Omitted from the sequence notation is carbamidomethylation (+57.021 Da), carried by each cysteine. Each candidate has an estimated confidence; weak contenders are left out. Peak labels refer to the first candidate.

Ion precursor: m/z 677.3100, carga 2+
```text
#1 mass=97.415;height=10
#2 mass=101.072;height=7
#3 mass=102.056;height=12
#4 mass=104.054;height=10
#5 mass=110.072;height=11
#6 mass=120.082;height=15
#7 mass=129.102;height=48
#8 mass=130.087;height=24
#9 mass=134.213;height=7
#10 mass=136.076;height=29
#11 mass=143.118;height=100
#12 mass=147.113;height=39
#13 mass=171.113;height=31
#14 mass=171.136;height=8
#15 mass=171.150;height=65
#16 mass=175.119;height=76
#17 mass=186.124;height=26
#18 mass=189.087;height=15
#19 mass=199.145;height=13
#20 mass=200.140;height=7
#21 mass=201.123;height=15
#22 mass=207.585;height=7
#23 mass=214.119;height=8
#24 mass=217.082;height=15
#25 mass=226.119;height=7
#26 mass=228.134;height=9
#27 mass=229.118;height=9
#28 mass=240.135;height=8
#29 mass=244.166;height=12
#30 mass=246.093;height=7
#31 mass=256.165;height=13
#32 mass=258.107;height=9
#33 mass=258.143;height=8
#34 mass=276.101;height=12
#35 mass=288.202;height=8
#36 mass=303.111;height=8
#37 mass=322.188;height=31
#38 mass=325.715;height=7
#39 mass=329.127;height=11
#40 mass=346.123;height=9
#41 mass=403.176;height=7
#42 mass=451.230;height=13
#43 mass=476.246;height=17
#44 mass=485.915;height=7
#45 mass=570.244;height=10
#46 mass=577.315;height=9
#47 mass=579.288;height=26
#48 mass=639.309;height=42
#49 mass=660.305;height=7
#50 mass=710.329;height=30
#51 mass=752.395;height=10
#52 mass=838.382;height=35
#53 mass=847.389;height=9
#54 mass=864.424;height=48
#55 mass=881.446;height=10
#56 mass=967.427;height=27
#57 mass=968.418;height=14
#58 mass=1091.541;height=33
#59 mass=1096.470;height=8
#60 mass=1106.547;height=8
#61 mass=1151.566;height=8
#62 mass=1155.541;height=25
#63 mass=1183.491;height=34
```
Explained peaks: 101.072 is imm(Q); 102.056 is imm(E); 104.054 is imm(M); 120.082 is imm(F); 143.118 is a2; 171.113 is b2; 175.119 is y1; 240.135 is b3-H2O; 258.143 is b3; 322.188 is y2; 346.123 is internal SQ[+0.9840]E; 451.230 is y3; 579.288 is y4; 710.329 is y5; 838.382 is y6; 967.427 is y7; 1096.470 is y8; 1183.491 is y9
Interpretation: GISQ[+0.9840]EQMQEFR, firm
Precursor error: +1.8 ppm; Protein: Alpha-actinin-4 (ACTN4, O43707); Position in protein: 761-771; Taxon: Homo sapiens; Residues the ladder does not order: G1-I2

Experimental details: The biological source of the sample is Homo sapiens. Experimental condition: material: erythroid cells differentiated from umbilical cord blood; fraction: SCX fraction 3; method: label-free, Q Exactive. The protease here was trypsin. The fragments were produced by HCD.